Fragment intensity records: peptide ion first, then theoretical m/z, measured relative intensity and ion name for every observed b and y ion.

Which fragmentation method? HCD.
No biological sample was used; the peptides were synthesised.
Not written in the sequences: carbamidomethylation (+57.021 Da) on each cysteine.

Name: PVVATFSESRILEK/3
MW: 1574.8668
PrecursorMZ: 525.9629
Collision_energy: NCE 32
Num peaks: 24
147.113 23 y1
197.128 75 b2
276.155 12 y2
296.197 16 b3
367.234 6 b4
373.232 10 y6^2
389.239 6 y3
468.282 3 b5
481.269 7 y8^2
502.324 2 y4
537.783 6 b10^2
554.803 19 y9^2
594.325 3 b11^2
605.327 43 y10^2
640.846 62 y11^2
658.425 2 y5
690.380 100 y12^2
739.914 26 y13^2
745.457 11 y6
874.499 9 y7
961.531 26 y8
1108.600 16 y9
1209.647 11 y10
1280.684 8 y11

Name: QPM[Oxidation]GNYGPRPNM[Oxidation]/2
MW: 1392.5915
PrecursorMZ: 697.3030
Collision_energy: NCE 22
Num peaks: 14
166.053 10 y1
226.119 1 b2
280.096 2 y2
377.149 59 y3
533.250 2 y4
544.218 2 b5
584.747 23 y10^2
630.303 44 y5
633.274 13 y11^2
687.324 100 y6
850.388 45 y7
964.431 7 y8
1021.452 17 y9
1168.487 8 y10

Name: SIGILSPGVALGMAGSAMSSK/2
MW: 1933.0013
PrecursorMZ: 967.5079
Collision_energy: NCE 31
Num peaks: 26
147.113 3 y1
201.123 26 b2
234.145 3 y2
258.145 61 b3
321.177 10 y3
371.229 47 b4
452.217 3 y4
484.313 9 b5
523.254 8 y5
571.345 7 b6
610.286 6 y6
667.308 19 y7
682.339 30 y15^2
725.855 8 y16^2
738.345 25 y8
824.488 3 b9
869.386 8 y9
926.407 46 y10
1039.491 24 y11
1110.528 36 y12
1209.597 7 y13
1266.618 11 y14
1324.729 2 b15
1363.671 100 y15
1450.703 30 y16
1563.787 13 y17

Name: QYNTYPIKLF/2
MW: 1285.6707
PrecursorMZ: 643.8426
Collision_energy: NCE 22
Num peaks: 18
166.086 26 y1
279.170 23 y2
292.129 15 b2
406.172 3 b3
407.265 22 y3
498.282 2 y8^2
504.761 2 b8^2
507.220 8 b4
520.349 3 y4
561.303 33 b9^2
617.402 100 y5
670.283 17 b5
780.465 21 y6
880.420 12 b7
881.513 9 y7
995.556 23 y8
1008.515 9 b8
1158.619 5 y9

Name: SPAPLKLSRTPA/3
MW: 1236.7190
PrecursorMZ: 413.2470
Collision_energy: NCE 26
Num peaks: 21
185.092 21 b2
187.108 6 y2
256.129 8 b3
266.148 2 y5^2
322.690 5 y6^2
353.182 2 b4
354.226 1 b7^2
386.737 11 y7^2
443.279 6 y8^2
444.257 4 y4
466.266 2 b5
491.806 100 y9^2
527.324 87 y10^2
531.289 28 y5
574.843 2 b11^2
575.851 27 y11^2
594.361 2 b6
644.373 34 y6
772.468 16 y7
885.552 6 y8
982.604 2 y9